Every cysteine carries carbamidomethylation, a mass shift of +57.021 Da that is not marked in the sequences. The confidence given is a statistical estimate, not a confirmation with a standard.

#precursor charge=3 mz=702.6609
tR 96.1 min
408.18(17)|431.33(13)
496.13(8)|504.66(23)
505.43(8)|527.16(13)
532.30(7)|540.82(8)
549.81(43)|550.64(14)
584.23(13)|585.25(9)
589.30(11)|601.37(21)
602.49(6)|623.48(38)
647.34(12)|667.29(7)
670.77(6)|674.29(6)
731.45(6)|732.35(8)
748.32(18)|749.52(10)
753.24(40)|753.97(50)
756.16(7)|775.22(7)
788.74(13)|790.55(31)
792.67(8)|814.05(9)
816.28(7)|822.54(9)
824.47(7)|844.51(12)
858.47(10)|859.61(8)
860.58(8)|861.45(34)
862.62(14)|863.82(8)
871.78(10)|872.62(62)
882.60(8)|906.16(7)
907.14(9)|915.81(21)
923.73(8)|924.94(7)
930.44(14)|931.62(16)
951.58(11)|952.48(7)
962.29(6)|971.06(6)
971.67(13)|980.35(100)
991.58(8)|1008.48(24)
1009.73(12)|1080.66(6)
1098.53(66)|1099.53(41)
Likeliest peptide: ALNCAAFIM[Oxidation]PAAKGFYSEE
How sure: 0.99
Other contenders: none
Chemical formula: C94H140N22O29S2
Calculated mass: 2104.9598 Da
Matched intensity: 54%
Neutral mass: 2104.961 Da
Order not fixed by the main ion series: A1-C4, P10-A11, A12-G14, Y16-E18
Fragment assignments:
408.18(17) [n/a]|431.33(13) [n/a]
496.13(8) [n/a]|504.66(23) [b9^2]
505.43(8) [n/a]|527.16(13) [y4]
532.30(7) [n/a]|540.82(8) [n/a]
549.81(43) [y10^2]|550.64(14) [n/a]
584.23(13) [b6-17]|585.25(9) [n/a]
589.30(11) [n/a]|601.37(21) [b6]
602.49(6) [b6 M+1]|623.48(38) [y11^2]
647.34(12) [n/a]|667.29(7) [n/a]
670.77(6) [n/a]|674.29(6) [y5]
731.45(6) [n/a]|732.35(8) [n/a]
748.32(18) [b7]|749.52(10) [b7 M+1]
753.24(40) [y13^2]|753.97(50) [n/a]
756.16(7) [n/a]|775.22(7) [n/a]
788.74(13) [y14^2]|790.55(31) [b15^2]
792.67(8) [n/a]|814.05(9) [n/a]
816.28(7) [n/a]|822.54(9) [n/a]
824.47(7) [y15^2]|844.51(12) [n/a]
858.47(10) [n/a]|859.61(8) [n/a]
860.58(8) [n/a]|861.45(34) [b8]
862.62(14) [b8 M+1]|863.82(8) [n/a]
871.78(10) [n/a]|872.62(62) [n/a]
882.60(8) [n/a]|906.16(7) [n/a]
907.14(9) [n/a]|915.81(21) [n/a]
923.73(8) [n/a]|924.94(7) [n/a]
930.44(14) [y8]|931.62(16) [n/a]
951.58(11) [n/a]|952.48(7) [n/a]
962.29(6) [n/a]|971.06(6) [b18-18^2]
971.67(13) [n/a]|980.35(100) [b18^2]
991.58(8) [n/a]|1008.48(24) [b9]
1009.73(12) [n/a]|1080.66(6) [n/a]
1098.53(66) [y10]|1099.53(41) [y10 M+1]

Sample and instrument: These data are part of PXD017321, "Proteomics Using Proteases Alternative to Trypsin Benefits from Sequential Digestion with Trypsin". The sample was obtained from Schizosaccharomyces pombe OY26. Instrument: LTQ Orbitrap Elite, CID. The fragment scans are low resolution (about ±0.5 m/z).